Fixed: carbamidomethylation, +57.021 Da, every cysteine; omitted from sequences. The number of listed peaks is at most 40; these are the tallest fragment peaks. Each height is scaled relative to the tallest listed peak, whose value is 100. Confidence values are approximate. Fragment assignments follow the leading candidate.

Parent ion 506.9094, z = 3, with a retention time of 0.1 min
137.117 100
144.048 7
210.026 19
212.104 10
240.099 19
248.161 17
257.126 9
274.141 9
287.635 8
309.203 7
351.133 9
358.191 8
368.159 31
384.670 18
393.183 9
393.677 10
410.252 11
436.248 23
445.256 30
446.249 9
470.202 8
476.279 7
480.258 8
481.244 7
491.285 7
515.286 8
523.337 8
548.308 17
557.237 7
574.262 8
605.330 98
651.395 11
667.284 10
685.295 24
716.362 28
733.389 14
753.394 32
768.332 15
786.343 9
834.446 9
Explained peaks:
y2: 248.161
y5: 491.285
y6: 548.308
y7: 605.330
y8: 733.389
b5: 470.202
b6: 557.237
b7: 685.295
b8: 786.343
b8++: 393.677
y8-NH3: 716.362
y8-H2O++: 358.191
b7-H2O: 667.284
b8-H2O: 768.332
b8-H2O++: 384.670
Best match: ASSHSSQTQGGGSVTK (firm, 99%)
Modified residues: none; Elemental formula: C59H99N21O26; Share of listed intensity explained: 42%; Bonds covered: 8 of 15; Observed mass: 1517.706 Da; Residues the ladder does not order: A1-S5, G12-V14, T15-K16

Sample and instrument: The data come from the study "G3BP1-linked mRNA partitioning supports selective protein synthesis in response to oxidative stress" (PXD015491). The material is from Homo sapiens. Sample conditions: strain: PC-3; material: cells; extract: streptavidin pull-down of APEX-biotinylated proteins; silac mix: light empty-vector APEX control and heavy APEX-G3BP1. Proteolysis: trypsin. Acquisition: HCD on Orbitrap Fusion Lumos.